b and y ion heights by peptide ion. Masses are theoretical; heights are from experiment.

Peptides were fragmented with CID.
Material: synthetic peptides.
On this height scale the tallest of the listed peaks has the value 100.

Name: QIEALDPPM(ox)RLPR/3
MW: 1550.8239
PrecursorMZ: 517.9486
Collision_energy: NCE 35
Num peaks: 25
175.119 1 y1
193.132 1 y3++
242.150 1 b2
271.182 1 y4++
272.172 1 y2
344.700 1 y5++
371.193 1 b3
385.256 1 y3
393.226 1 y6++
441.753 100 y7++
442.230 64 b4
499.266 38 y8++
541.357 1 y4
555.314 1 b5
555.808 10 y9++
584.295 1 b10++
591.327 8 y10++
655.848 11 y11++
670.341 15 b6
688.392 1 y5
689.363 1 b12++
712.390 1 y12++
785.445 1 y6
864.446 1 b8
882.498 1 y7

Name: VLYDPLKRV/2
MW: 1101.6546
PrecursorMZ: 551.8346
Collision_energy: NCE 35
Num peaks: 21
213.160 13 b2
258.187 2 y4++
274.187 3 y2
306.713 16 y5++
364.227 6 y6++
376.223 3 b3
402.282 3 y3
415.245 1 b7++
445.758 47 y7++
491.250 11 b4
493.295 34 b8++
502.300 100 y8++
515.366 3 y4
588.303 1 b5
612.419 52 y5
701.387 1 b6
727.446 14 y6
829.482 1 b7
890.509 27 y7
985.583 1 b8
1003.594 1 y8

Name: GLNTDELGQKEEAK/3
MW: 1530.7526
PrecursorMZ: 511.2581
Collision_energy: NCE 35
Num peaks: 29
147.113 1 y1
171.113 100 b2
218.150 36 y2
285.156 21 b3
302.669 2 y5++
347.193 3 y3
366.698 2 y6++
386.203 26 b4
395.209 21 y7++
451.751 43 y8++
476.235 4 y4
501.230 13 b5
516.272 21 y9++
528.770 1 b10++
593.291 3 b11++
604.330 2 y5
630.273 4 b6
657.812 13 b12++
693.331 4 b13++
732.389 1 y6
743.357 7 b7
789.410 3 y7
800.378 1 b8
902.494 1 y8
928.437 1 b9
1031.537 1 y9
1056.532 1 b10
1146.564 1 y10
1185.575 1 b11

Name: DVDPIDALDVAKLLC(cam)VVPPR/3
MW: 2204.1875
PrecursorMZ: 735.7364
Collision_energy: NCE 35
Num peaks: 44
215.103 1 b2
272.172 1 y2
284.184 1 y5++
330.130 3 b3
364.200 1 y6++
369.224 10 y3
427.182 1 b4
468.293 6 y4
477.284 1 y8++
540.266 1 b5
541.331 4 y9++
567.361 5 y5
576.850 2 y10++
626.384 35 y11++
626.825 2 b12++
683.367 4 b13++
683.897 6 y12++
726.330 25 b7
727.392 10 y6
739.909 1 b14++
775.958 5 y14++
819.924 3 b15++
833.471 7 y15++
839.415 4 b8
840.476 3 y7
869.458 5 b16++
890.013 3 y16++
918.992 13 b17++
938.540 63 y17++
953.560 3 y8
954.441 1 b9
967.519 2 b18++
996.053 100 y18++
1016.045 2 b19++
1045.588 2 y19++
1053.510 2 b10
1081.655 1 y9
1124.547 2 b11
1152.692 1 y10
1251.761 1 y11
1252.642 1 b12
1365.726 1 b13
1366.787 1 y12
1478.810 1 b14

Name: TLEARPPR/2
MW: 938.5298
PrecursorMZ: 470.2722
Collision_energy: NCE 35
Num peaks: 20
175.119 18 y1
215.139 13 b2
263.166 5 y4++
272.172 8 y2
286.164 1 b5++
298.685 100 y5++
334.690 2 b6++
344.182 6 b3
363.206 13 y6++
369.224 53 y3
383.216 1 b7++
415.219 5 b4
419.748 14 y7++
525.326 4 y4
571.320 35 b5
596.363 5 y5
668.373 3 b6
725.405 9 y6
765.425 12 b7
838.489 1 y7

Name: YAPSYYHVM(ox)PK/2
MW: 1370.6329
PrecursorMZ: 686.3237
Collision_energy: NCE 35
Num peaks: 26
235.108 1 b2
244.166 1 y2
314.168 1 y5++
332.160 1 b3
391.201 2 y3
395.699 1 y6++
419.193 1 b4
477.231 1 y7++
490.269 2 y4
491.227 1 b8++
520.747 1 y8++
569.273 100 y9++
582.256 1 b5
604.792 4 y10++
613.271 1 b10++
627.328 3 y5
745.319 1 b6
790.392 5 y6
882.378 1 b7
953.455 3 y7
981.446 2 b8
1040.487 2 y8
1128.482 2 b9
1137.540 6 y9
1208.577 1 y10
1225.535 1 b10

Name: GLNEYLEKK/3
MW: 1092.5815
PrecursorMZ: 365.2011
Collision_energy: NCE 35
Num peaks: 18
138.108 1 y2++
147.113 1 y1
171.113 7 b2
259.171 1 y4++
275.208 1 y2
285.156 1 b3
340.703 1 y5++
404.250 1 y3
405.224 2 y6++
414.198 1 b4
462.245 100 y7++
474.245 1 b8++
517.334 1 y4
518.787 1 y8++
577.262 1 b5
680.398 1 y5
690.346 1 b6
819.388 1 b7

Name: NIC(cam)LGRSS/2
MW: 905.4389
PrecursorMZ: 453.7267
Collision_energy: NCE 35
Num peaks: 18
193.082 3 y2
203.606 1 y4++
228.134 28 b2
260.148 1 y5++
340.163 5 y6++
349.183 3 y3
357.689 2 b6++
388.165 15 b3
396.705 6 y7++
401.205 9 b7++
406.204 22 y4
501.249 10 b4
519.289 18 y5
558.270 1 b5
679.319 100 y6
714.372 6 b6
792.403 1 y7
801.404 1 b7

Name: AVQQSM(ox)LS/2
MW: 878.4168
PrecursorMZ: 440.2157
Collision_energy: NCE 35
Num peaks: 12
171.113 8 b2
219.134 58 y2
299.171 22 b3
366.169 26 y3
427.230 38 b4
453.201 37 y4
514.262 18 b5
581.260 21 y5
661.297 89 b6
709.319 8 y6
774.381 100 b7
808.387 1 y7

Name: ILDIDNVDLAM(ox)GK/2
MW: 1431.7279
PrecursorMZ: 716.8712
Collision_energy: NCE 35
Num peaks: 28
204.134 2 y2
227.175 11 b2
342.202 39 b3
351.170 18 y3
375.197 1 y7++
422.207 26 y4
432.218 1 y8++
455.286 9 b4
489.732 1 y9++
535.291 20 y5
546.274 2 y10++
570.313 17 b5
603.787 9 y11++
650.318 94 y6
660.329 15 y12++
684.356 16 b6
749.386 26 y7
783.425 24 b7
863.429 41 y8
898.452 15 b8
978.456 100 y9
1011.536 13 b9
1082.573 10 b10
1091.540 27 y10
1206.567 80 y11
1229.608 10 b11
1286.630 1 b12
1319.651 2 y12

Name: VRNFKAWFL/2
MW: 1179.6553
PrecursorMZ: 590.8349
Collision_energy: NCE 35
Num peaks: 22
256.177 5 b2
259.148 2 b4++
279.170 30 y2
323.195 1 b5++
358.714 4 b6++
370.220 4 b3
406.229 2 y6++
451.753 43 b7++
463.250 1 y7++
465.250 5 y3
517.288 26 b4
525.288 100 b8++
536.287 2 y4
541.301 2 y8++
645.383 60 b5
664.382 4 y5
716.420 46 b6
811.450 2 y6
902.500 49 b7
925.493 3 y7
1049.568 1 b8
1081.594 1 y8

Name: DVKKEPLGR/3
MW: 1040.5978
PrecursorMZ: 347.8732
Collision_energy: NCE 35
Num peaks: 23
172.102 5 b3++
173.116 4 y3++
175.119 58 y1
215.103 21 b2
221.642 72 y4++
232.140 82 y2
236.150 4 b4++
286.164 22 y5++
300.671 34 b5++
343.198 8 b3
345.224 1 y3
349.198 1 b6++
350.211 2 y6++
405.740 33 b7++
414.259 100 y7++
434.250 21 b8++
442.277 68 y4
463.793 18 y8++
471.293 19 b4
571.320 8 y5
600.335 13 b5
697.388 1 b6
699.415 4 y6